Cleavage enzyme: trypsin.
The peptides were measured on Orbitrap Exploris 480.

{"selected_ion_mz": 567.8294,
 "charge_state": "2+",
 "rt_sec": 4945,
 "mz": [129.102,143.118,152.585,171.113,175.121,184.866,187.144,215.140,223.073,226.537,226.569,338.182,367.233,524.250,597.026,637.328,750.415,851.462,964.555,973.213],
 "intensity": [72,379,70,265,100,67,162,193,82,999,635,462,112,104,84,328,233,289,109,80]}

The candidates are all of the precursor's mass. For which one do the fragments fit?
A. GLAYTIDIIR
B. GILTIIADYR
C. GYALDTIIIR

Option B. Matched b and y fragment ions: 3 for A, 8 for B and 1 for C.

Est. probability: 99%
Marked peaks: 175.121 y1 | 338.182 y2 | 524.250 y4 | 637.328 y5 | 750.415 y6 | 851.462 y7 | 964.555 y8 | 171.113 b2 | 367.233 b4-H2O | 143.118 a2 | 187.144 internal LT-CO | 215.140 internal LT